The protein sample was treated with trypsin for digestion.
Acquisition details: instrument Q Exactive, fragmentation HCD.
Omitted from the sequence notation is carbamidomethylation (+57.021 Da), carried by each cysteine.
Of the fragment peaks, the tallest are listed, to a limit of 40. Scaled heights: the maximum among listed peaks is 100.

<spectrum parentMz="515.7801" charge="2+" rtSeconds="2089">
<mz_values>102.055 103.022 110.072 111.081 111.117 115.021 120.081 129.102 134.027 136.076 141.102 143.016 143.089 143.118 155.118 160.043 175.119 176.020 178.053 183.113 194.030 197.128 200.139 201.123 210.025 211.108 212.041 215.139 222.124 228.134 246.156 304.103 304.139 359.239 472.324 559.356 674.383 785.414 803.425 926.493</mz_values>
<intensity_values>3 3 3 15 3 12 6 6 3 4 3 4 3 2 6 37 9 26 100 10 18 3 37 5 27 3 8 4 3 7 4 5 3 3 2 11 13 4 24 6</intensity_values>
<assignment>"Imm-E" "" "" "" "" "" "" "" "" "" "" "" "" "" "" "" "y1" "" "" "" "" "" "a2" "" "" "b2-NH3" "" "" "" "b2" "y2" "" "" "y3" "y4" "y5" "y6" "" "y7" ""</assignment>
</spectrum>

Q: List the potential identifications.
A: NLEDSLLAR (99%)

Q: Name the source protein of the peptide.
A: DHC_N1 domain-containing protein (A0A1I8HMD7), residues 3875 to 3883 (not unique: other genes encoding it, 4).

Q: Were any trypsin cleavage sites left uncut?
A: The peptide contains none.